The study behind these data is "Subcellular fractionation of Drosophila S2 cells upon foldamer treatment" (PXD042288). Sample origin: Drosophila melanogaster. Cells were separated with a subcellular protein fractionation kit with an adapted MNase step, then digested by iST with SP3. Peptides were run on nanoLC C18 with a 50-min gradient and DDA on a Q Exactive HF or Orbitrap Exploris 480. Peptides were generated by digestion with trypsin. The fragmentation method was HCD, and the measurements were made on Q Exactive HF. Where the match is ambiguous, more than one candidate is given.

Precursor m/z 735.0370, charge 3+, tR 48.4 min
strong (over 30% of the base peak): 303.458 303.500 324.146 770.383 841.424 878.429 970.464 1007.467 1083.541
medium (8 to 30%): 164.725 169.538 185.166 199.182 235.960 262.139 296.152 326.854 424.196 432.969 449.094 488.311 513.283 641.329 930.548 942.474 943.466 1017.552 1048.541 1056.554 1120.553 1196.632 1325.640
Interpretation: RVEQQEAELIEM(+15.99)QDLLDK
Match confidence: 99%
Mods: oxidation on M12; Calculated monoisotopic mass: 2202.0838 Da; Precursor error: +2.4 ppm; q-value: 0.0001; Species: Drosophila melanogaster; Neutral mass: 2202.089 Da
Annotation:
* 262.139 = y2
* 488.311 = y4
* 513.283 = b4
* 641.329 = b5
* 770.383 = b6
* 841.424 = b7
* 878.429 = y7
* 970.464 = b8
* 1007.467 = y8
* 1056.554 = y9-CH4SO
* 1083.541 = b9
* 1120.553 = y9
* 1196.632 = b10